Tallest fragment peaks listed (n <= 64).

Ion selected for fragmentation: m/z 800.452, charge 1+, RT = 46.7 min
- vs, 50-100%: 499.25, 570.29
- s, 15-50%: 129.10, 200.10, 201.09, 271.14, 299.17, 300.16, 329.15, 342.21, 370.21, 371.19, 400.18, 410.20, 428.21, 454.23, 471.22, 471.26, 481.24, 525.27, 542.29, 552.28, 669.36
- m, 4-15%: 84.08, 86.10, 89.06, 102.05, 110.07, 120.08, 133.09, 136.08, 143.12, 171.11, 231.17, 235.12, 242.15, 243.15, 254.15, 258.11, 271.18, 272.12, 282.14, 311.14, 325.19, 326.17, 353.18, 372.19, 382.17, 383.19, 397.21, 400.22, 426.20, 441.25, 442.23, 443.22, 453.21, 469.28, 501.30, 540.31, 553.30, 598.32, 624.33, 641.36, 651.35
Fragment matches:
86.10 → immonium L/I
102.05 → a1
143.12 → internal AV-CO
171.11 → internal AV
200.10 → internal AGA
201.09 → b2
231.17 → y2
242.15 → internal AVA
271.14 → internal AGAA
299.17 → internal AVAG
300.16 → b3
353.18 → b4-H2O
371.19 → b4
400.22 → a5
410.20 → b5-H2O
428.21 → b5
471.26 → a6
481.24 → b6-H2O
499.25 → b6
501.30 → y6
542.29 → a7
552.28 → b7-H2O
570.29 → b7
641.36 → a8
651.35 → b8-H2O
669.36 → b8
Leading candidate: EAVAGAAVL
Confidence: 0.99
Mods: none
Share of listed intensity explained: 56%
Backbone bonds with an ion: 7 of 8
Protein's organism: Homo sapiens
Order taken from the database: E1-A2

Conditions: The sample derives from Homo sapiens. Sample details: strain: LP-1; material: cell line MHC class I immunopeptides; extract: 35% acetonitrile C18 elution. No enzymatic digestion preceded the measurement of these peptides. Precursors were fragmented using HCD; instrument: Q Exactive.